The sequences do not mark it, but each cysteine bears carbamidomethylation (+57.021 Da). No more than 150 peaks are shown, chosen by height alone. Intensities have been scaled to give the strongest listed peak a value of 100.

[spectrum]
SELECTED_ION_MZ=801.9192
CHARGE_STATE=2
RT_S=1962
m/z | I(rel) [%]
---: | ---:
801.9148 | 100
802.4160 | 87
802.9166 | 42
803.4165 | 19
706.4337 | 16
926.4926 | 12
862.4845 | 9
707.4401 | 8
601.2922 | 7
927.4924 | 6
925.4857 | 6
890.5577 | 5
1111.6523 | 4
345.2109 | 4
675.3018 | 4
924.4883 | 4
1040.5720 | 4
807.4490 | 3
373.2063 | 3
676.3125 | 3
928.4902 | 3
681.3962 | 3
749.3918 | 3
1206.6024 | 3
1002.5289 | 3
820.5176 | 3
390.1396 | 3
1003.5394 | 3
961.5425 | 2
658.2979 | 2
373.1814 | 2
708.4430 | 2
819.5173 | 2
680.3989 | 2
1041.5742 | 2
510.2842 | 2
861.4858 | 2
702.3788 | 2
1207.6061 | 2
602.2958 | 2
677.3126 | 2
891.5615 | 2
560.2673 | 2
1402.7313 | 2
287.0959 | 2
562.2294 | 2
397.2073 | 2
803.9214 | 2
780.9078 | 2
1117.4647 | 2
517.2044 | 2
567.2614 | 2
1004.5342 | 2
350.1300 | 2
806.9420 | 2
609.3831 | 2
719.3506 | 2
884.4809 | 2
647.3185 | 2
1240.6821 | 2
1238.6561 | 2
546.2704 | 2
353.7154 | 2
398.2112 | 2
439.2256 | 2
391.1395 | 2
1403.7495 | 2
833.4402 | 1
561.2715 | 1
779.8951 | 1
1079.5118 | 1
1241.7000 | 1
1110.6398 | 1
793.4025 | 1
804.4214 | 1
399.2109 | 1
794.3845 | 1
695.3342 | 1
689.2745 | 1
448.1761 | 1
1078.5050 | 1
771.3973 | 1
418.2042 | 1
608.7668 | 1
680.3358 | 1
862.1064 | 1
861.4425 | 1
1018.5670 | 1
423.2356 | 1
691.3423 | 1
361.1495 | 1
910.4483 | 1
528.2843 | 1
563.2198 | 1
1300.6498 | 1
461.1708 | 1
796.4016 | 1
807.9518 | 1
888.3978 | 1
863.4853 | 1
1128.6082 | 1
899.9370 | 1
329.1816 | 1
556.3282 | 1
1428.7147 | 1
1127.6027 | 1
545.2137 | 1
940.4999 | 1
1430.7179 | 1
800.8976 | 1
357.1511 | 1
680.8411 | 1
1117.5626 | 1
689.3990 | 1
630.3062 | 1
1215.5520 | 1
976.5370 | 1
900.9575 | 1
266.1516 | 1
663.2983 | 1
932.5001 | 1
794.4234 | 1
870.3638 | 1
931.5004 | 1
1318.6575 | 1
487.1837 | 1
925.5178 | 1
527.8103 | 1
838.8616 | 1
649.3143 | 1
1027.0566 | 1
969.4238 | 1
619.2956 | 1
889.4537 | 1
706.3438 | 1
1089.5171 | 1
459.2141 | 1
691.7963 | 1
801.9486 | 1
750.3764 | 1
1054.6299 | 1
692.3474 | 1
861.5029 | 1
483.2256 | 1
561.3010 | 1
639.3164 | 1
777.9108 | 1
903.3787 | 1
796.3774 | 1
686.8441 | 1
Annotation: 373.1814 is b3; 601.2922 is b5; 602.2958 is b5 isotope; 706.3438 is b14-NH3++; 719.3506 is y7; 771.3973 is b7; 793.4025 is prec-NH3++; 801.9148 is prec++; 802.4160 is prec++ isotope; 802.9166 is prec++ 2nd isotope; 803.4165 is prec++ 3rd isotope; 884.4809 is b8; 931.5004 is y9; 932.5001 is y9 isotope; 1002.5289 is y10; 1003.5394 is y10 isotope; 1004.5342 is y10 2nd isotope; 1040.5720 is b10; 1041.5742 is b10 isotope; 1117.5626 is y11; 1300.6498 is b12; 1428.7147 is b14
Top hit: TRDLDAVLGVMEGAR
Certainty: very likely
Not ruled out: none
Modified residues: none | Precursor error: +2.7 ppm | Backbone bonds with an ion: 9 of 14 | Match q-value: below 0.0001 | Taxon: Mus musculus | Precursor neutral mass: 1601.824 Da
Further peaks fit a co-eluting peptide: TTGIVM[Oxidation]DSGDGVTHTVPIYEGYALPHAILR [z=4] - 373.2063 is b4; 609.3831 is y5; 706.4337 is y6; 819.5173 is y7; 890.5577 is y8; 1110.6398 is y10

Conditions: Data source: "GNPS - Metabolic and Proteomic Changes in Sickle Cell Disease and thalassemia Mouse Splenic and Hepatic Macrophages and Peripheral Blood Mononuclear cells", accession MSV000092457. The sample comes from Mus musculus. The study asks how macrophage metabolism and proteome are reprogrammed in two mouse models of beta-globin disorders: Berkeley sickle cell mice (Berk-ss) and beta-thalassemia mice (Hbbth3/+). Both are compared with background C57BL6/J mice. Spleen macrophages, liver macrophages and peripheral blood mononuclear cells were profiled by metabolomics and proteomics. Experimental condition: material: spleen macrophages; health: beta-thalassemia; genotype: Hbbth3/+ (heterozygous beta1/beta2 globin deletion). Peptides were generated by digestion with trypsin. The spectra were recorded on timsTOF Pro 2.